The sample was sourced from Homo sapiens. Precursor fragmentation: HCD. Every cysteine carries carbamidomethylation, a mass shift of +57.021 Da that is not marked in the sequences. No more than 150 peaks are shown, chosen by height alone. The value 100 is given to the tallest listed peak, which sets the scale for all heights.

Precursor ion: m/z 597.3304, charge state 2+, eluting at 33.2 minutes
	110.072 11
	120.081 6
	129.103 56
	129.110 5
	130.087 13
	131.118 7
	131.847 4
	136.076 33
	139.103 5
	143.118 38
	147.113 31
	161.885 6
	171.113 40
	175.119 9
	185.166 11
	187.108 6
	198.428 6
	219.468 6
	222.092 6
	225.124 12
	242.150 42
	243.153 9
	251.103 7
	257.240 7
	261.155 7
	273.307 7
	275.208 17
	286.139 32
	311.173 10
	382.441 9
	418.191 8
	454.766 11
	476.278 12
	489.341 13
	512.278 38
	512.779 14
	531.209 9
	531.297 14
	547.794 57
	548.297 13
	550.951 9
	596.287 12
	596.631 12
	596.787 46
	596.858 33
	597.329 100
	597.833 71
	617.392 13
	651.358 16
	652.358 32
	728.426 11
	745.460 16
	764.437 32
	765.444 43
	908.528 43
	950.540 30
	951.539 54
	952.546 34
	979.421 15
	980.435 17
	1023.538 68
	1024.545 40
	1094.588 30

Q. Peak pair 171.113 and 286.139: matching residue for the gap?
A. The gap comes to 115.026. The residue that fits is aspartate (D), residue mass 115.027.

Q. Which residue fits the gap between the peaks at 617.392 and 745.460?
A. The residue mass of glutamine (Q) is 128.059, which matches the gap of 128.068.

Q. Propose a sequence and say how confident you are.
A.
1. VADYQQTIKK | confident

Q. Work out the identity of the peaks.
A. 597.329 [p^2], 597.833 [p^2 isotope], 1023.538 [y8], 547.794 [y9^2], 129.103 [y1-H2O], 908.528 [y7], 1024.545 [y8 isotope], 171.113 [b2], 143.118 [a2], 512.278 [y8^2], 136.076 [Imm-Y], 286.139 [b3], 147.113 [y1], 1094.588 [y9], 275.208 [y2], 745.460 [y6], 512.779 [y8^2 isotope], 130.087 [y1-NH3], 489.341 [y4], 548.297 [y9^2 isotope], 617.392 [y5], 454.766 [y7^2], 728.426 [y6-NH3]

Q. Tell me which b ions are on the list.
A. b2 and b3.

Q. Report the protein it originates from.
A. Dynactin subunit 1 (DCTN1, Q14203), residues 510 to 519.

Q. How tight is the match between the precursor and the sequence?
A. By calculation the m/z is 597.3299, which means an error of +0.9 ppm.

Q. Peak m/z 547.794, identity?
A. m/z 547.794 corresponds to y9^2, i.e. the last 9 residues (ADYQQTIKK), charge 2+.